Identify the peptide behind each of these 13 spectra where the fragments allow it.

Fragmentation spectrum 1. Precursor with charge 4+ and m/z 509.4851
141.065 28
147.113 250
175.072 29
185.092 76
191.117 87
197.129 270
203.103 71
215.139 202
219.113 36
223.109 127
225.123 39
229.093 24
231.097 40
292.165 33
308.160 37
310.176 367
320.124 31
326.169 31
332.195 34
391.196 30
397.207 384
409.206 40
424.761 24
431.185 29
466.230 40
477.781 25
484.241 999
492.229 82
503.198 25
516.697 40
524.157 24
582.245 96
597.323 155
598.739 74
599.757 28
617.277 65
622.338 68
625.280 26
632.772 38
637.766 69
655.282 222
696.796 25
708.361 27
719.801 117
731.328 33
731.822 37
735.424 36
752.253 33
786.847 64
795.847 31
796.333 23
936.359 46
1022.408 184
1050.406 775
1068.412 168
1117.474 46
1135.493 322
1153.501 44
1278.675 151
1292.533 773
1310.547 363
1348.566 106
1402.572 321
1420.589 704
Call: ELTTEIDNNIEQISSYK + a calcium ion in place of two protons (+37.947 Da) (site open), fairly confident, 90%
Protein match: Keratin, type I cytoskeletal 10 (KRT10, P13645)
Peaks accounted for:
147.113: y1
310.176: y2
397.207: y3
484.241: y4
597.323: y5
617.277: y10++
1348.566: y11
731.328: y12++
795.847: y13++
1310.547: b11
292.165: y2-H2O
466.230: y4-H2O
708.361: y6-NH3
786.847: y13-H2O++
225.123: b2-H2O
326.169: b3-H2O
1292.533: b11-H2O
1420.589: b12-H2O
215.139: a2
175.072: internal SS
185.092: internal TT-H2O
203.103: internal TT
229.093: internal NN
231.097: internal TE

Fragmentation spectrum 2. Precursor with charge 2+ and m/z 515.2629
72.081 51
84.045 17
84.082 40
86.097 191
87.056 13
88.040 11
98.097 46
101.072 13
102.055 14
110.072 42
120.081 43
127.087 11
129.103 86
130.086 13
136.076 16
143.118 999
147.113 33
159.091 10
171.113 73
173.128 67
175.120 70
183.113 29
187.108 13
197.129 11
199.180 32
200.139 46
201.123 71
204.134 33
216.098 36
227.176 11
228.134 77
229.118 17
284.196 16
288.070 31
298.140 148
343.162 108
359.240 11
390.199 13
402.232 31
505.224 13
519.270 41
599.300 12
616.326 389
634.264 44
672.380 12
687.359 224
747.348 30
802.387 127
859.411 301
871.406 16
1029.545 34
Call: (+57.02)-LGDAPC(+57.02)AIR, fairly confident, 85%
Error: +3.8 ppm
Bond coverage: 7 of 8
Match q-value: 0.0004
Peaks accounted for:
175.120: y1
359.240: y3
519.270: y4
616.326: y5
687.359: y6
802.387: y7
859.411: y8
171.113: b1
228.134: b2
343.162: b3
599.300: y5-NH3
143.118: a1
200.139: a2
86.097: L/I immonium
88.040: D immonium

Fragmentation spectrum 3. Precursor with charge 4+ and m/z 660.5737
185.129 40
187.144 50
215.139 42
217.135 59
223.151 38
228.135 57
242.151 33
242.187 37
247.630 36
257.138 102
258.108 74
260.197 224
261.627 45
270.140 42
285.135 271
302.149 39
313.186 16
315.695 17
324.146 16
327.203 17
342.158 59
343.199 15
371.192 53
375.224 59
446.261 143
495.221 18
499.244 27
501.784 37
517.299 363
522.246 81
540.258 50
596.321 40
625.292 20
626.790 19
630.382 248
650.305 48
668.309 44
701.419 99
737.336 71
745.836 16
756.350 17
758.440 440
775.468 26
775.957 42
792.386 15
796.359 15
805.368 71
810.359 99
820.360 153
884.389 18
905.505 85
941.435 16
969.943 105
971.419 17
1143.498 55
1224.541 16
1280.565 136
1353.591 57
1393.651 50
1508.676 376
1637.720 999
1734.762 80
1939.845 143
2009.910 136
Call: HFGPTQSESTAHLDEPFGALAADLK, confident, 99%
Error: -0.2 ppm
Bond coverage: 19 of 24
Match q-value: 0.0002
Protein match: ACT domain-containing protein (BJF96_g9901, A0A2J8DA83)
Peaks accounted for:
260.197: y2
375.224: y3
446.261: y4
517.299: y5
630.382: y6
315.695: y6++
701.419: y7
758.440: y8
905.505: y9
501.784: y10++
285.135: b2
342.158: b3
540.258: b5
668.309: b6
884.389: b8
971.419: b9
1143.498: b11
1280.565: b12
1393.651: b13
1508.676: b14
1637.720: b15
1734.762: b16
969.943: b18++
2009.910: b19
242.187: y2-H2O
324.146: b3-H2O
522.246: b5-H2O
261.627: b5-H2O++
650.305: b6-H2O
737.336: b7-H2O
745.836: b14-H2O++
810.359: b15-H2O++
257.138: a2
185.129: internal AL
242.151: internal GAL
258.108: internal AAD
302.149: internal FGP
313.186: internal GALA
327.203: internal ALAA
371.192: internal LAAD
495.221: internal HLDE

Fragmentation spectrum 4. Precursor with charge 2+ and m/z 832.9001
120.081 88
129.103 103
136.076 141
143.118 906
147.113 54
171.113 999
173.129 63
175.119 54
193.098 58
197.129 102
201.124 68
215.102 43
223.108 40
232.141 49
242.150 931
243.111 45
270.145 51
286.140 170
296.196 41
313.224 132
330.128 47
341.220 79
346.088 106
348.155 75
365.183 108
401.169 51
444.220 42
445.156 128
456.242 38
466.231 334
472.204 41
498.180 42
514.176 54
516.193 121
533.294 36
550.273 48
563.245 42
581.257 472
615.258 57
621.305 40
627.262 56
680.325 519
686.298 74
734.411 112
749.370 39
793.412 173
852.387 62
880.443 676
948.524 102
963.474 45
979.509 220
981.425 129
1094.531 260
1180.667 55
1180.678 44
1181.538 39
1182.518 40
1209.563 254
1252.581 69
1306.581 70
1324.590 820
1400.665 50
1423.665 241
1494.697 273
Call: AVAVDDDVSIVDTW(+31.99)K, fairly confident, 90%
Error: -5.1 ppm
Bond coverage: 13 of 14
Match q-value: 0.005
Peaks accounted for:
147.113: y1
365.183: y2
466.231: y3
581.257: y4
680.325: y5
793.412: y6
880.443: y7
979.509: y8
1094.531: y9
1209.563: y10
1324.590: y11
1423.665: y12
1494.697: y13
171.113: b2
242.150: b3
341.220: b4
456.242: b5
686.298: b7
129.103: y1-H2O
348.155: y2-NH3
563.245: y4-H2O
1306.581: y11-H2O
143.118: a2
313.224: a4
173.129: internal SI-CO
201.124: internal SI
215.102: internal VD
286.140: internal AVD
330.128: internal VDD
346.088: internal DDD
401.169: internal AVDD
445.156: internal VDDD

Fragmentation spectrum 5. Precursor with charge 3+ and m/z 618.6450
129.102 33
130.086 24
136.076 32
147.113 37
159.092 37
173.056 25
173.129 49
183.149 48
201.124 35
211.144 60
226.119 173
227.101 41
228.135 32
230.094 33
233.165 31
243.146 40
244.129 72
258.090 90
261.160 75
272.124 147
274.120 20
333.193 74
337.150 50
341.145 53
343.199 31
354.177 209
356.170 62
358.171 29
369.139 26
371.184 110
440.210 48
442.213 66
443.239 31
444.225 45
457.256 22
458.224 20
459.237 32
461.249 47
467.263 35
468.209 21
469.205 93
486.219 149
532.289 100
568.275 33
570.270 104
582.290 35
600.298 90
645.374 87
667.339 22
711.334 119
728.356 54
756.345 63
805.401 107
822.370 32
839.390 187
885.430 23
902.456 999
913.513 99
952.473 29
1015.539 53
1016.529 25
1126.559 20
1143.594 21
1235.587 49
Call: N(+0.98)GVVDPQQLPC(+57.02)LAQWK, confident, 98%
Error: -0.5 ppm
Bond coverage: 12 of 15
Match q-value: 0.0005
Protein match: Uncharacterized protein (BJF96_g8061, A0A2J8DFC5)
Peaks accounted for:
147.113: y1
333.193: y2
461.249: y3
532.289: y4
645.374: y5
805.401: y6
902.456: y7
1015.539: y8
1143.594: y9
173.056: b2
272.124: b3
486.219: b5
711.334: b7
839.390: b8
952.473: b9
129.102: y1-H2O
130.086: y1-NH3
443.239: y3-H2O
444.225: y3-NH3
885.430: y7-NH3
468.209: b5-H2O
822.370: b8-NH3
244.129: a3
458.224: a5
183.149: internal LP-CO
211.144: internal LP
226.119: internal PQ
230.094: internal PC(+57.02)-CO
258.090: internal PC(+57.02)
274.120: internal C(+57.02)L
341.145: internal DPQ
354.177: internal PQQ
442.213: internal PC(+57.02)LA
467.263: internal PQQL
469.205: internal DPQQ
570.270: internal PC(+57.02)LAQ
756.345: internal PC(+57.02)LAQW
159.092: W immonium

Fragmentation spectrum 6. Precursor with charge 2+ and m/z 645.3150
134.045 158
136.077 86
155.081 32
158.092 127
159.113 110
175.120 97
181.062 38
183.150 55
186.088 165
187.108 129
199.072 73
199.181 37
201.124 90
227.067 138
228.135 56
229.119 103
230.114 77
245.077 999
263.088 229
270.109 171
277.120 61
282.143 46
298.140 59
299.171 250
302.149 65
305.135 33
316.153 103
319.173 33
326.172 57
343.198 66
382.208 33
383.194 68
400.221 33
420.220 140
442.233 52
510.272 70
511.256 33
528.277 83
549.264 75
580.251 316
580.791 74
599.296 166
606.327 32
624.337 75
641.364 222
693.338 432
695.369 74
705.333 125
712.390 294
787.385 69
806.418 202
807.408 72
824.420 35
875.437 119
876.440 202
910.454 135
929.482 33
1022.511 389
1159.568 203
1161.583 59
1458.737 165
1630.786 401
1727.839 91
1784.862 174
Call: NALTQLAESVED, confident, 99%
Error: +0.6 ppm
Bond coverage: 7 of 11
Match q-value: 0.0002
Peaks accounted for:
134.045: y1
263.088: y2
186.088: b2
299.171: b3
400.221: b4
528.277: b5
641.364: b6
245.077: y2-H2O
282.143: b3-NH3
382.208: b4-H2O
383.194: b4-NH3
510.272: b5-H2O
511.256: b5-NH3
624.337: b6-NH3
695.369: b7-NH3
824.420: b8-NH3
910.454: b9-H2O
158.092: a2
298.140: internal ESV-H2O
316.153: internal ESV
343.198: internal LTQ
442.233: internal QLAE

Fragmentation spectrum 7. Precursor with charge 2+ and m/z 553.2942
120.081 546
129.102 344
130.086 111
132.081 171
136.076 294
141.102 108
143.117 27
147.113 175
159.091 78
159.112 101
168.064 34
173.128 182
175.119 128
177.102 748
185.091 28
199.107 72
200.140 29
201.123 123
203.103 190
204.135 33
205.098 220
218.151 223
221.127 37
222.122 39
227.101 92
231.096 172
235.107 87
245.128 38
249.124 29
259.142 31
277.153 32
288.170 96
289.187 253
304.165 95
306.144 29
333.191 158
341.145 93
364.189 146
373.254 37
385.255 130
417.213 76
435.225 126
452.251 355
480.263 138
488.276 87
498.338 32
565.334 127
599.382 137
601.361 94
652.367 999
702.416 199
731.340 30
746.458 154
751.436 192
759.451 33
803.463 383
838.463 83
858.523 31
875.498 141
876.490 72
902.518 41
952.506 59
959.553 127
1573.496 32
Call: TEEFTLPIR, leaning, 80%
Peaks accounted for:
175.119: y1
385.255: y3
498.338: y4
599.382: y5
746.458: y6
875.498: y7
231.096: b2
203.103: a2
120.081: F immonium

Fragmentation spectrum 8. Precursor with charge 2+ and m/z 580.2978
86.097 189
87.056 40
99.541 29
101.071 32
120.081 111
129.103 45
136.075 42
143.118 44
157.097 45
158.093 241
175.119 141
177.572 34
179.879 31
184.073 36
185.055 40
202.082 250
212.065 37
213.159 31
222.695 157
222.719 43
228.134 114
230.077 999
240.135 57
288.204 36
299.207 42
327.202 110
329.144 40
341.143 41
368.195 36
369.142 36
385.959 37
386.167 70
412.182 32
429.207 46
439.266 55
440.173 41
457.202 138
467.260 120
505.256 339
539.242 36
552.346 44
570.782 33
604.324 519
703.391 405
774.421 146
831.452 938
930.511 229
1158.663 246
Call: (+57.02)-GDVGAVVGC(+57.02)IR, tentative, 60% or GD(+57.02)VGAVVGC(+57.02)IR, doubtful, 10%
Peaks accounted for under the best match:
175.119: y1
288.204: y2
505.256: y4
604.324: y5
703.391: y6
774.421: y7
831.452: y8
930.511: y9
230.077: b2
329.144: b3
386.167: b4
457.202: b5
158.093: y1-NH3
212.065: b2-H2O
87.056: a1
202.082: a2
429.207: a5
129.103: internal VG-CO
157.097: internal VG
228.134: internal VGA
327.202: internal VGAV
86.097: L/I immonium

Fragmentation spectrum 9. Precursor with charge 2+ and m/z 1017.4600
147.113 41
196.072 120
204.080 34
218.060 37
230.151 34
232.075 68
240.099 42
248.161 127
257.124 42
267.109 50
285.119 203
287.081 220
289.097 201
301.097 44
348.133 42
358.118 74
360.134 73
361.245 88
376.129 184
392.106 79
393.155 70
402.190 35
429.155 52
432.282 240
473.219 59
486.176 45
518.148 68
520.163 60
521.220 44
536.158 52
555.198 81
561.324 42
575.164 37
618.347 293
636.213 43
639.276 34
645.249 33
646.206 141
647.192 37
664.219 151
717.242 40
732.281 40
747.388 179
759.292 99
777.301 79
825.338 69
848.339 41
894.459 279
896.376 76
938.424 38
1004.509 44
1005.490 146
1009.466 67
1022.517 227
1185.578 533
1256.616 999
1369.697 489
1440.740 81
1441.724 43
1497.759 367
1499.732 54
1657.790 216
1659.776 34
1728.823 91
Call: GSC(+57.02)AC(+57.02)GAIAYQFEGEALTK at M+1, confident, 99%
Bond coverage: 16 of 18
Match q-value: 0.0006
Peaks accounted for:
147.113: y1
248.161: y2
361.245: y3
432.282: y4
561.324: y5
618.347: y6
747.388: y7
894.459: y8
1022.517: y9
1185.578: y10
1256.616: y11
1369.697: y12
1440.740: y13
1497.759: y14
1657.790: y15
1728.823: y16
376.129: b4
536.158: b5
664.219: b7
777.301: b8
848.339: b9
230.151: y2-H2O
1004.509: y9-H2O
1005.490: y9-NH3
287.081: b3-H2O
358.118: b4-H2O
518.148: b5-H2O
646.206: b7-H2O
759.292: b8-H2O
348.133: a4
204.080: internal C(+57.02)A-CO
218.060: internal C(+57.02)G
232.075: internal C(+57.02)A
289.097: internal AC(+57.02)G
360.134: internal AC(+57.02)GA
392.106: internal C(+57.02)AC(+57.02)

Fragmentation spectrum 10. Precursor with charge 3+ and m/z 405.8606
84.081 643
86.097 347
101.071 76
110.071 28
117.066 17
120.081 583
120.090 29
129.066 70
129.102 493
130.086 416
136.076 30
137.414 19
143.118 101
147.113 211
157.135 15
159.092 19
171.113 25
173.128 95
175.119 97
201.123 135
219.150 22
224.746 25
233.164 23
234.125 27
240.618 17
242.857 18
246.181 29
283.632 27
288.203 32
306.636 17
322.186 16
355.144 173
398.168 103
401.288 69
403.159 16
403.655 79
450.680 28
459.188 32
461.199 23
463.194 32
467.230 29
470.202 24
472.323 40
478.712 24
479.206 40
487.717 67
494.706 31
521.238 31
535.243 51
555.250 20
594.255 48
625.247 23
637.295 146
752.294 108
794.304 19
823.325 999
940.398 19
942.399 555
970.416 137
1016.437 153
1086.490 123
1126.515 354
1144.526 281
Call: AGISLNDNFVK plus a calcium ion in place of two protons (+37.947 Da), site not determined, fairly confident, 90%
Protein match: Glyceraldehyde-3-phosphate dehydrogenase (BJF96_g223, A0A2J8EG89)
Peaks accounted for:
147.113: y1
246.181: y2
487.717: y8++
1144.526: y10
129.066: b2
823.325: b8
129.102: y1-H2O
130.086: y1-NH3
478.712: y8-H2O++
479.206: y8-NH3++
1126.515: y10-H2O
101.071: a2
143.118: internal GI-CO
171.113: internal GI
173.128: internal IS-CO
201.123: internal IS
84.081: K-NH3 immonium
86.097: L/I immonium
120.081: F immonium

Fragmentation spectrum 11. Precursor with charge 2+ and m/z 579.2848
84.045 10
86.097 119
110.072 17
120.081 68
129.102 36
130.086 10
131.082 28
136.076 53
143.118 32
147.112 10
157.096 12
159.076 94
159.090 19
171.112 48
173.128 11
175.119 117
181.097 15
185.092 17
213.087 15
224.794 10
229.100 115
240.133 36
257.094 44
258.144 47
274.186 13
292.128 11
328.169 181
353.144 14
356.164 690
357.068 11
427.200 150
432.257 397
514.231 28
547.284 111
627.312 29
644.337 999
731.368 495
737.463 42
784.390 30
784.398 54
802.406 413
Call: C(+39.99)LVASPDGTVR, leaning, 75%
Peaks accounted for:
175.119: y1
274.186: y2
432.257: y4
547.284: y5
644.337: y6
731.368: y7
802.406: y8
257.094: b2
356.164: b3
427.200: b4
514.231: b5
627.312: y6-NH3
784.398: y8-H2O
229.100: a2
328.169: a3
131.082: internal AS-CO
143.118: internal VA-CO
157.096: internal SP-CO
159.076: internal AS
171.112: internal VA
185.092: internal SP
213.087: internal PD
240.133: internal VAS-H2O
258.144: internal VAS
86.097: L/I immonium

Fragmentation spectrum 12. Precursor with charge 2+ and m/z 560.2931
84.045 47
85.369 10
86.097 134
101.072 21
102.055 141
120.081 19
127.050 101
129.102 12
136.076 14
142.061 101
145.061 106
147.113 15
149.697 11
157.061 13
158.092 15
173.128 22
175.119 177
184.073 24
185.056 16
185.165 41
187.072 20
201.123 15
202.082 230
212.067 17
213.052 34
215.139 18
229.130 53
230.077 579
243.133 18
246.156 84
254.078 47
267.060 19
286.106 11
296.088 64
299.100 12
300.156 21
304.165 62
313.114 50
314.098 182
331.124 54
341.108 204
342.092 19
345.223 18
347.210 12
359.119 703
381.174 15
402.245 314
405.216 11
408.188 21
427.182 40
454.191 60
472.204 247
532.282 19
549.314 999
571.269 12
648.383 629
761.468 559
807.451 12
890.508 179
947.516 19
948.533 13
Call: (+57.02)-DGELVFGVAR, tentative, 45% or D(+57.02)GELVFGVAR, doubtful, 25%
Peaks accounted for under the best match:
175.119: y1
246.156: y2
345.223: y3
402.245: y4
549.314: y5
648.383: y6
761.468: y7
890.508: y8
230.077: b2
359.119: b3
472.204: b4
571.269: b5
158.092: y1-NH3
229.130: y2-NH3
212.067: b2-H2O
341.108: b3-H2O
454.191: b4-H2O
145.061: a1
202.082: a2
331.124: a3
187.072: internal GE
215.139: internal EL-CO
243.133: internal EL
300.156: internal GEL
304.165: internal VFG
84.045: E-H2O immonium
86.097: L/I immonium
102.055: E immonium
120.081: F immonium

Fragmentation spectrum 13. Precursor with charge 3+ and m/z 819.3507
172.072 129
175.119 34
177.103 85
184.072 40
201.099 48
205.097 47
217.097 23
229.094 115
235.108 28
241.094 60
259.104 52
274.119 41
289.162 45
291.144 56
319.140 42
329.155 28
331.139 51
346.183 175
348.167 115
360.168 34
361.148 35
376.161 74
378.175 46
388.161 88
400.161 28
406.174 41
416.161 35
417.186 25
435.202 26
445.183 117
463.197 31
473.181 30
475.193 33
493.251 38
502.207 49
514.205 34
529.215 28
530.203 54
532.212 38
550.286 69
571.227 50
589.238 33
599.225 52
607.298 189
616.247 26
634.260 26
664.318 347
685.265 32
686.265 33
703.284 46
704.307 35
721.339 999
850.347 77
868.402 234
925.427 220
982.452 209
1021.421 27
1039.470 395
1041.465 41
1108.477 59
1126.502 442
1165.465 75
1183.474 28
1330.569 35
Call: (+57.02)-GGGFGGGSSFGGGSGFSGGGFGGGGFGGGR, doubtful, 35%
Peaks accounted for:
175.119: y1
289.162: y3
346.183: y4
493.251: y5
607.298: y7
664.318: y8
721.339: y9
868.402: y10
925.427: y11
982.452: y12
1039.470: y13
1126.502: y14
172.072: b2
229.094: b3
376.161: b4
634.260: b8
1183.474: b15
329.155: y4-NH3
704.307: y9-NH3
529.215: b7-H2O
616.247: b8-H2O
703.284: b9-H2O
850.347: b10-H2O
1021.421: b13-H2O
1165.465: b15-H2O
201.099: a3
348.167: a4
177.103: internal GF-CO
205.097: internal GF
217.097: internal SF-H2O
235.108: internal SF
259.104: internal GGGS
319.140: internal GGFG

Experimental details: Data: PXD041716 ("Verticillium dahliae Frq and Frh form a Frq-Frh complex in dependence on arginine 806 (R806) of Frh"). The sample was obtained from Verticillium dahliae JR2. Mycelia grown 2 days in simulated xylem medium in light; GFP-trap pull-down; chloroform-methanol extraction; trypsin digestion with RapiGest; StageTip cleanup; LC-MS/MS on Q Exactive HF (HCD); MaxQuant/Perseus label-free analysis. The proteins had been digested by trypsin. The data come from Q Exactive HF. Charge deconvolution was applied to those fragments whose charge was readable.